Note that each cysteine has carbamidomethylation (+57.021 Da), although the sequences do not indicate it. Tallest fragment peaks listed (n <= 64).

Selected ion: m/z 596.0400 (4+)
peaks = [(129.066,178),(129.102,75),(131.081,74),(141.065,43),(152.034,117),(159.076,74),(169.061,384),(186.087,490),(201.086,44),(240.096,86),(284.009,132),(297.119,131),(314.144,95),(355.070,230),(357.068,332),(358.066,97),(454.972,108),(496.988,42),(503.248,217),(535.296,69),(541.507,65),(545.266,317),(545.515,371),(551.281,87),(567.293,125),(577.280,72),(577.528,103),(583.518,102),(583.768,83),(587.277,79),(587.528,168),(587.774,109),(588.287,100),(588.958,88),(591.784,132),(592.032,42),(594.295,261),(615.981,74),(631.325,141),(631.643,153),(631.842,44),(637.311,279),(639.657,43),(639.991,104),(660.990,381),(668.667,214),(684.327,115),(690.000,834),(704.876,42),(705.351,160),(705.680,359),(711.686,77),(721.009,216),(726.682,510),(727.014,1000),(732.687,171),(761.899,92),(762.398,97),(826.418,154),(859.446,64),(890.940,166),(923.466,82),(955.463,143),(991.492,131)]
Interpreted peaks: 169.061 b2-NH3+; 186.087 b2+; 297.119 b3-NH3+; 314.144 b3+; 503.248 y8++; 535.296 y9-CH4SO++; 551.281 y13+++; 567.293 y9++; 591.784 p-NH3++++; 592.032 p-NH3++++ M+1; 594.295 y14+++; 637.311 y15+++; 660.990 y16+++; 690.000 y17+++; 704.876 y11++; 732.687 y18+++; 761.899 y12++; 762.398 y12++ M+1; 826.418 y13++; 890.940 y14++; 923.466 y15-CH4SO++; 955.463 y15++
Interpretation: GQQSAEEENFKKPTRSNM(ox)QR
Conf.: 99%
Calculated monoisotopic mass: 2380.1190 Da
Mass error: +5.0 ppm
Order not fixed by the main ion series: G1-Q2, F10-K11, P13-R20

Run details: Sample source (organism): Homo sapiens. Proteolysis: trypsin. The method of fragmentation was HCD.